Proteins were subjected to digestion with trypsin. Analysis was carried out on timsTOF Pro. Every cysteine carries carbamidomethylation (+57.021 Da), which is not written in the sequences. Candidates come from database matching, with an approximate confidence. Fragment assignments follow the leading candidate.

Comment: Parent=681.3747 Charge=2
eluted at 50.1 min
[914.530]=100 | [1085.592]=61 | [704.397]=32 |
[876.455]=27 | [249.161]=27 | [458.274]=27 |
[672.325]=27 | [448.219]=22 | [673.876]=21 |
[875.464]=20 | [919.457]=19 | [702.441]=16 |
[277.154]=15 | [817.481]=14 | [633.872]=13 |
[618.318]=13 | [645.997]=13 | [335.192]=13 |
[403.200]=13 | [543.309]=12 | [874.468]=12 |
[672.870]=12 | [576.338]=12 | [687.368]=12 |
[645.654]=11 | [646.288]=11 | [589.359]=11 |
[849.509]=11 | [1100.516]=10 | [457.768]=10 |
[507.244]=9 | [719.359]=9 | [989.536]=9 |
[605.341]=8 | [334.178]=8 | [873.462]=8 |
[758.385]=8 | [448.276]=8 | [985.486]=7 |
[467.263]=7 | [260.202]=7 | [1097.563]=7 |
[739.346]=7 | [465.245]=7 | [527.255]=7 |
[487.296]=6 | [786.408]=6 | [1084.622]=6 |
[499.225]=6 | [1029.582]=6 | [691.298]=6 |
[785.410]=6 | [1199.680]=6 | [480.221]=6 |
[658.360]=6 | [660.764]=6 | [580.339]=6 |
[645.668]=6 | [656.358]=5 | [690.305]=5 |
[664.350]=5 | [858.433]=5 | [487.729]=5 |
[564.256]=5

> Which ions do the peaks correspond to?
335.192 = y3, 448.276 = y4, 576.338 = y5, 704.397 = y6, 817.481 = y7, 914.530 = y8, 457.768 = y8^2+, 1085.592 = y10, 543.309 = y10^2+, 277.154 = b2, 334.178 = b3, 448.219 = b4, 658.360 = b6, 786.408 = b7, 687.368 = y6-NH3, 527.255 = b5-H2O, 249.161 = a2, 672.870 = precursor-NH3^2+, 467.263 = internal PIQQ

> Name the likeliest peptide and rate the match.
YLGNPIQQITSK
Certainty: high, 99%

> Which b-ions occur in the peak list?
b2, b3, b4, b6 and b7.

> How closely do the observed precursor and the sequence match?
Error -0.2 ppm vs. calculated m/z 681.3748.

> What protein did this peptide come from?
Uncharacterized protein (BJG266_LOCUS17818, A0A814JCY1, Adineta steineri), residues 49 to 60; the same sequence is also encoded elsewhere (other genes: 3).